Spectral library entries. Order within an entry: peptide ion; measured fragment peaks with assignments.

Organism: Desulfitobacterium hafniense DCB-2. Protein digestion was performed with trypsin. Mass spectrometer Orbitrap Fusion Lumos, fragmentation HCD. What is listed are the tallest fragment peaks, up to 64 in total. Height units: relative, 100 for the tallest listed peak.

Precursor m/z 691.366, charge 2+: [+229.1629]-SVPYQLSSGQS
101.071	10	immonium Q
145.062	5	internal-SG
147.077	3	internal-SS-CO
162.088	3	?
169.062	5	?
173.151	3	?
175.072	4	internal-SS
175.157	3	?
176.161	5	?
178.251	4	?
186.088	8	internal-GQ
188.161	9	?
199.072	9	?
214.083	3	?
216.099	11	y(2)-H2O
217.083	16	y(2)-NH3
230.172	100	whole tag
233.130	4	internal-PY-CO
234.110	3	y(2)
249.121	3	?
256.094	5	?
257.167	12	?
261.125	5	internal-PY
273.121	6	y(3)-H2O
274.105	6	y(3)-NH3
289.209	6	a(1)
299.194	2	?
301.246	21	?
317.204	26	b(1)
329.241	10	?
347.213	2	?
358.231	2	?
360.154	2	y(4)-H2O
376.278	25	?
388.278	20	a(2)
389.184	11	internal-PYQ
398.263	11	b(2)-H2O
402.729	3	?
416.274	91	b(2)
447.136	3	?
473.332	17	?
485.295	3	?
488.270	4	?
491.306	5	?
513.327	4	b(3)
573.360	3	?
601.355	4	?
648.396	13	a(4)
676.391	45	b(4)
693.418	8	?
709.412	3	?
750.406	3	?
776.456	15	a(5)
804.451	47	b(5)
889.540	4	a(6)
917.535	9	b(6)
986.558	2	b(7)-H2O
1004.568	5	b(7)
1053.531	19	?
1065.604	2	?
1152.634	3	?
1223.670	6	?
1224.671	16	?
1227.678	4	?
Probability: 0.99

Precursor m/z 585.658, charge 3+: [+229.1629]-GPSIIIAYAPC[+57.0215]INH
102.868	4	?
108.038	4	?
110.072	6	immonium H
112.835	5	?
114.011	4	?
117.292	5	?
120.479	4	?
123.130	5	?
136.077	23	immonium Y
143.066	4	?
156.078	16	y(1)
178.253	100	?
192.376	5	?
192.948	6	?
197.615	5	?
230.173	7	whole tag
244.642	6	?
253.131	8	?
257.772	6	?
258.092	15	?
270.122	12	y(2)
310.672	8	?
341.697	6	?
342.158	6	?
361.393	7	?
364.934	6	?
392.303	7	?
429.870	7	?
454.076	7	?
471.281	9	b(3)
482.315	7	?
556.369	22	?
564.799	10	?
640.292	21	y(5)
675.536	7	?
697.450	46	b(5)
702.128	7	?
708.301	7	?
799.976	8	?
810.537	10	b(6)
881.569	10	b(7)
1189.147	8	?
1540.758	8	?
Probability: 0.99

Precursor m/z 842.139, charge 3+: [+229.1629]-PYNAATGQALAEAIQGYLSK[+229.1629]
101.071	5	immonium Q
136.076	7	immonium Y
155.083	4	internal-AT-H2O
157.134	11	internal-AL-CO
159.077	5	internal-TG
173.093	6	internal-AT
176.104	9	?
178.250	35	?
178.257	13	?
185.129	13	internal-AL
186.088	17	internal-NA
200.104	5	internal-QA
201.088	25	internal-AE
230.172	36	whole tag
257.126	8	internal-NAA
272.126	12	internal-AEA
287.137	23	internal-TGQ
302.669	6	?
314.173	7	internal-LAE
332.126	6	?
338.189	8	?
349.152	7	internal-YNA
358.174	8	internal-NAAT
373.708	9	?
376.279	34	y(1)
415.226	10	?
424.232	25	?
443.738	32	?
452.251	25	?
452.746	6	?
461.257	10	?
463.311	80	y(2)
490.291	8	b(2)
507.768	30	?
516.772	14	?
543.285	8	?
552.291	100	?
576.396	41	y(3)
604.334	22	b(3)
608.832	4	?
609.335	6	?
644.350	5	?
647.377	9	a(4)
675.370	39	b(4)
739.459	23	y(4)
746.408	100	b(5)
796.482	72	y(5)
829.446	7	b(6)-H2O
847.456	43	b(6)
904.477	22	b(7)
907.516	18	y(6)-NH3
921.502	4	?
924.541	32	y(6)
1004.545	8	a(8)
1032.537	46	b(8)
1037.626	14	y(7)
1103.575	77	b(9)
1103.658	5	?
1108.662	12	y(8)
1189.668	5	?
1216.661	19	b(10)
1237.706	4	y(9)
1287.697	11	b(11)
1416.743	9	b(12)
Probability: 0.99